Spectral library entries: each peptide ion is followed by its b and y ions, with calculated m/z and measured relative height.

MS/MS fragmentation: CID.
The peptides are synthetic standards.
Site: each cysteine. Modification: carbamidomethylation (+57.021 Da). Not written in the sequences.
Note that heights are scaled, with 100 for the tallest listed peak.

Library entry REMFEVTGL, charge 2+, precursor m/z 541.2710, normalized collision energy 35
189.123 25 y2
290.171 53 y3
389.239 20 y4
396.689 5 b6²⁺
417.191 7 b3
447.213 29 b7²⁺
475.724 23 b8²⁺
518.282 24 y5
564.260 11 b4
665.350 4 y6
693.302 27 b5
792.371 100 b6
893.419 78 b7
950.440 33 b8

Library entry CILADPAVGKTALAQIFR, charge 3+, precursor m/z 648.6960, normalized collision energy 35
274.122 9 b2
322.187 1 y2
387.206 5 b3
435.271 1 y3
458.243 2 b4
552.830 3 y10²⁺
563.330 3 y4
563.800 2 b11²⁺
573.270 4 b5
599.318 2 b12²⁺
634.367 4 y5
686.409 30 y13²⁺
743.922 12 y14²⁺
747.451 4 y6
779.441 34 y15²⁺
818.488 1 y7
835.983 100 y16²⁺
840.428 2 b8
885.485 3 b17²⁺
892.525 1 y17²⁺
919.536 2 y8

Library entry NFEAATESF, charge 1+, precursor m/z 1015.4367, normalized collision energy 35
391.161 7 b3
462.198 12 b4
483.209 5 y4
533.235 36 b5
554.246 14 y5
625.283 22 y6
634.283 34 b6
754.325 17 y7
763.326 84 b7
850.358 100 b8
901.394 3 y8

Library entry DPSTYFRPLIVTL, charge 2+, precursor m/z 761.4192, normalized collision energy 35
233.150 13 y2
300.119 2 b3
332.218 9 y3
401.167 2 b4
445.302 2 y4
539.272 4 b9²⁺
564.230 9 b5
595.814 20 b10²⁺
611.863 3 y10²⁺
645.348 100 b11²⁺
655.439 27 y6
695.872 99 b12²⁺
703.906 5 y12²⁺
711.298 14 b6
811.540 14 y7
867.400 30 b7
958.608 25 y8
964.452 1 b8
1077.536 10 b9
1121.672 12 y9
1190.620 58 b10
1222.719 4 y10
1289.689 60 b11
1309.751 2 y11
1390.737 2 b12

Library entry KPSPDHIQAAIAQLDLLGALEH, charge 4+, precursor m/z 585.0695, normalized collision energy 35
285.119 2 y2
320.177 1 y6²⁺
376.719 2 y7²⁺
398.203 6 y3
410.240 1 b4
453.246 6 b13³⁺
469.241 10 y4
490.774 13 y9²⁺
523.275 2 b10²⁺
526.262 89 y5
529.283 39 b15³⁺
566.977 81 b16³⁺
605.004 100 y17³⁺
615.336 7 b12²⁺
623.679 34 b18³⁺
639.346 20 y6
647.358 22 b19³⁺
679.365 32 b13²⁺
685.053 17 b20³⁺
728.067 5 b21³⁺
735.907 6 b14²⁺
737.059 2 y21³⁺
752.430 4 y7
793.420 71 b15²⁺
849.962 51 b16²⁺
867.457 4 y8
970.534 2 b19²⁺

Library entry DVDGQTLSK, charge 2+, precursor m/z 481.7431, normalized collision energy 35
215.103 24 b2
234.145 5 y2
330.130 6 b3
347.229 2 y3
374.695 2 y7²⁺
424.230 2 y8²⁺
448.277 5 y4
515.210 4 b5
576.335 2 y5
616.257 2 b6
633.357 13 y6
729.341 5 b7
748.384 100 y7
816.373 3 b8

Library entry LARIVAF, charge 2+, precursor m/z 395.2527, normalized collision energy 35
166.086 64 y1
185.128 4 b2
237.123 45 y2
312.713 10 b6²⁺
336.192 2 y3
338.711 1 y6²⁺
341.230 3 b3
449.276 2 y4
454.314 5 b4
553.382 64 b5
605.377 8 y5
624.419 100 b6
676.414 2 y6

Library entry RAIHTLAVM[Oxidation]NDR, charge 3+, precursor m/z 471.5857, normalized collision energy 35
175.119 13 y1
239.648 10 b4²⁺
276.116 7 y4²⁺
290.146 59 y2
325.650 18 y5²⁺
341.230 21 b3
346.714 51 b6²⁺
361.169 11 y6²⁺
382.232 95 b7²⁺
404.189 16 y3
417.711 25 y7²⁺
431.767 23 b8²⁺
478.288 31 b4
505.284 15 b9²⁺
536.764 3 y9²⁺
551.224 84 y4
562.306 5 b10²⁺
579.336 15 b5
619.819 28 b11²⁺
628.824 2 y11²⁺
650.293 49 y5
692.420 7 b6
721.330 100 y6
763.457 7 b7
834.414 18 y7
862.526 3 b8
935.461 3 y8